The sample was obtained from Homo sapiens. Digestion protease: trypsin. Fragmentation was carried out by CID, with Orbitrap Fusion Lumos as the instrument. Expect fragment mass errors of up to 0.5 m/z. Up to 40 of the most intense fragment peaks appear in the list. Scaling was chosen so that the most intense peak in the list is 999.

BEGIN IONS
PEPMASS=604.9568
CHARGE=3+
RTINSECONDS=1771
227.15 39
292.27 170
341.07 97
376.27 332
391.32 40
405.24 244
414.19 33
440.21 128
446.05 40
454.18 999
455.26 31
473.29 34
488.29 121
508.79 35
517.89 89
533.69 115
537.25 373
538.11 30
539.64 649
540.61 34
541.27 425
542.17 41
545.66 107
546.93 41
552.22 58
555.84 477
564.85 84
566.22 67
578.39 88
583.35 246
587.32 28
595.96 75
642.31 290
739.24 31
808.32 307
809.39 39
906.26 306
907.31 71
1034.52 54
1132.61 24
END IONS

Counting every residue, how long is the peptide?
Residues: 13.

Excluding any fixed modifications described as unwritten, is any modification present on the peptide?
Yes. To report: a TMT 6/10/11-plex tag on the N-terminus, phosphorylation on S3 and phosphorylation on S7.

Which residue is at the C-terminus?
Arginine, written R.

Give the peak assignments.
446.05 [y4]; 642.31 [y6]; 906.26 [y8]; 1132.61 [y10]; 1034.52 [y10-H3PO4]; 583.35 [b3-H3PO4]; 292.27 [b3-H3PO4++]; 537.25 [b7-H3PO4++]; 341.07 [b3++ or b4-H3PO4++]; 405.24 [y7++ or b5-H3PO4++]; 517.89 [y10-H3PO4++ or y9++]

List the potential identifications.
(tmt)-RQS(ph)PEPS(ph)PVTLGR
Confidence in the match: 99%
Runners-up: none

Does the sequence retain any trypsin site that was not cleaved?
1 found, after R1.

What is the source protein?
Bromodomain adjacent to zinc finger domain protein 1A (BAZ1A, Q9NRL2), residues 1411 to 1423.

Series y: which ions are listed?
y4, y6, y8 and y10.

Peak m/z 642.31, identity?
The ion y6 gives the peak at m/z 642.31; it corresponds to the last 6 residues (PVTLGR), charge 1+.